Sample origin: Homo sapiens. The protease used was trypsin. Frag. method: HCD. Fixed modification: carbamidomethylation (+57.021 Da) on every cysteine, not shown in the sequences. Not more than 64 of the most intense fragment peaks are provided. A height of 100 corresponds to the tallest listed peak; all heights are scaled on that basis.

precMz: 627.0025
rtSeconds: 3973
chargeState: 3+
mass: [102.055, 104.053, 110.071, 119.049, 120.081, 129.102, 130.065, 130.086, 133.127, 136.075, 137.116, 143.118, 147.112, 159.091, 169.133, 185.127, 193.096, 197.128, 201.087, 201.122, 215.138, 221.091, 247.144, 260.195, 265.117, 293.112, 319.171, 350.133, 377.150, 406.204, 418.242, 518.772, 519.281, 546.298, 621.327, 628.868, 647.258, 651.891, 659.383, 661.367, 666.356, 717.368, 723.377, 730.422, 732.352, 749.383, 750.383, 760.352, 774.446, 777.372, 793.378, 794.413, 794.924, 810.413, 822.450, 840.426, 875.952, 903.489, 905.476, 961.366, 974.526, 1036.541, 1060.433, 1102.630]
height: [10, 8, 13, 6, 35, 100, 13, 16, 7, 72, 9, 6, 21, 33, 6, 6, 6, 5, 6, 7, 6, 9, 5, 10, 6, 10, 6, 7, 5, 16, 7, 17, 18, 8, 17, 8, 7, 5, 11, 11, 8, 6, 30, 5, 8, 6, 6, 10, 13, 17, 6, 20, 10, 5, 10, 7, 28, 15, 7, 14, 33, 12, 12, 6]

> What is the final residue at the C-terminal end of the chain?
Lysine (K).

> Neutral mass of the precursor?
The neutral mass is 1877.986 Da, from (m/z − 1.00728) × 3.

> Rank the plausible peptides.
KYEENLKAELTNWIK
ID confidence: very high, 99%

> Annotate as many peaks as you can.
y1-H2O 129.102 | imm Y 136.075 | imm W 159.091 | y8 974.526 | y14++ 875.952 | y1 147.112 | y13++ 794.413 | precursor-NH3+++ 621.327 | b6 777.372 | y1-NH3 130.086 | y7 903.489 | y6 774.446 | y5 661.367 | imm E 102.055 | y2 260.195 | b6-NH3 760.352 | b7 905.476 | b5-NH3 647.258 | b12++ 717.368 | a6 749.383 | y9 1102.630 | b13++ 810.413
Probably mixed in: MAEEHSEFVVGFISGSR, charge 3, m/z 627.96; its peaks: y3 319.171 | y4 406.204 | y6 666.356 | y7 723.377 | y8 822.450 | b8 961.366 | b9 1060.433